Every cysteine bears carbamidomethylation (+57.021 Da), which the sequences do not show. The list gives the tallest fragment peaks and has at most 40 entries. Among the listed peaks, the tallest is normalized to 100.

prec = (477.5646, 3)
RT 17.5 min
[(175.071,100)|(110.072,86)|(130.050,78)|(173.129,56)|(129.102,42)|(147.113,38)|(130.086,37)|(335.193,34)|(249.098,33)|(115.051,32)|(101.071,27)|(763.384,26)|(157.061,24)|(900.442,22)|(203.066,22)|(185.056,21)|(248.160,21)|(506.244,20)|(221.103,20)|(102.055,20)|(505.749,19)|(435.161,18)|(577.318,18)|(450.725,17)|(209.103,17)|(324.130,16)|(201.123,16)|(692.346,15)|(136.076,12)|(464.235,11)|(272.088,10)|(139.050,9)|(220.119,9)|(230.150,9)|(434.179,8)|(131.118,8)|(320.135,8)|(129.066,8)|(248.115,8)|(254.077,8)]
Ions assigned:
101.071 immonium Q
102.055 immonium E
110.072 immonium H
129.102 y1-H2O
130.086 y1-NH3
147.113 y1
173.129 int. SI-CO
175.071 a2
185.056 b2-H2O
201.123 int. SI
203.066 b2
209.103 int. HA
230.150 y2-H2O
248.160 y2
272.088 b3-H2O
324.130 int. HAD
335.193 y3
450.725 y8^2+
464.235 y4
505.749 y9-H2O^2+
506.244 y9-NH3^2+
577.318 y5
692.346 y6
763.384 y7
900.442 y8
Rank 1: DSSIQHADLESTK
How sure: 99%
Mods: none
Molecular formula: C58H95N17O25
Monoisotopic mass: 1429.6685 Da
Matched intensity: 72%
Backbone bonds with an ion: 9 of 12
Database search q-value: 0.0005
Order taken from the database: D1-S2, S3-Q5

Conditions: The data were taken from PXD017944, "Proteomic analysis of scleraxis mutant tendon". Sample species: Mus musculus. Digestion protease: trypsin. Instrument for these spectra: Q Exactive.